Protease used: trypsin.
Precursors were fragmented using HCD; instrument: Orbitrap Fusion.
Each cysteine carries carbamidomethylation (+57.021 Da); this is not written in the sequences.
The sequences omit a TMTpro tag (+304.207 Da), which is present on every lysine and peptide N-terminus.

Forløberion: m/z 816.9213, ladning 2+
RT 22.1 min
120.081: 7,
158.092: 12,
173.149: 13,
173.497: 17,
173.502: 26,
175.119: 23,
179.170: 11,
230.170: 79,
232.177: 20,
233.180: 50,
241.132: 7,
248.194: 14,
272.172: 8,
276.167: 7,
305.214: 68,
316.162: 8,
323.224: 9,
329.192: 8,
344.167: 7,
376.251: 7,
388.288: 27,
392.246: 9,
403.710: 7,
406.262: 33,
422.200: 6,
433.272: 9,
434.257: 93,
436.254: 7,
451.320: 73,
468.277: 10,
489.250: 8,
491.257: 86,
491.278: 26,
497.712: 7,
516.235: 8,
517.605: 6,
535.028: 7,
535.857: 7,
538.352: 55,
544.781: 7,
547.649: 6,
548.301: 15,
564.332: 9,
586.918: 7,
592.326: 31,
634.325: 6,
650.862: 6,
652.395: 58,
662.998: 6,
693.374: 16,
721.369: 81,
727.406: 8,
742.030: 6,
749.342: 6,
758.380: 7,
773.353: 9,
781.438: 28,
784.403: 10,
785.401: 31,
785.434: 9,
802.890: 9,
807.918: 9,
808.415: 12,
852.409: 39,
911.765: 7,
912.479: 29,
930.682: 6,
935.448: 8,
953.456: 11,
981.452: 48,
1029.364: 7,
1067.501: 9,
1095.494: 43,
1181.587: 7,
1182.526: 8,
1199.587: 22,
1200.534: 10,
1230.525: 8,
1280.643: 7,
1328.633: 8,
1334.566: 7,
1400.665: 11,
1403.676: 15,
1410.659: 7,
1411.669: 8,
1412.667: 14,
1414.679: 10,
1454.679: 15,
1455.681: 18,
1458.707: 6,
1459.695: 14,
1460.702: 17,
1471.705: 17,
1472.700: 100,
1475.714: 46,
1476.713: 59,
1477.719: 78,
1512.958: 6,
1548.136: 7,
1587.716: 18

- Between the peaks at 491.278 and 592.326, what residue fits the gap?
  The residue mass of threonine (T) is 101.048, which matches the gap of 101.048.

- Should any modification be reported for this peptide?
  None.

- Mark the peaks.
  305.214 is intact tag, 406.262 is a1, 434.257 is b1, 451.320 is y1, 491.278 is b2, 538.352 is y2, 564.332 is a3, 592.326 is b3, 652.395 is y3, 693.374 is a4, 721.369 is b4, 781.438 is y4, 807.918 is precursor-H2O^2, 808.415 is precursor-NH3^2, 852.409 is b5, 912.479 is y5, 953.456 is a6, 981.452 is b6, 1067.501 is a7, 1095.494 is b7, 1181.587 is y8-H2O, 1182.526 is b8, 1199.587 is y8

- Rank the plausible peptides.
  EGTEMENSK
Assignment confidence: 99%
Runners-up: none in contention

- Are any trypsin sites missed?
  No.

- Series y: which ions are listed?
  y1, y2, y3, y4, y5 and y8.

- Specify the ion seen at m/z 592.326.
  m/z 592.326, ion b3, the first 3 residues (EGT), charge 1+.

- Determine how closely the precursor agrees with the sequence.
  With a calculated m/z of 816.9234, the error comes to -2.5 ppm.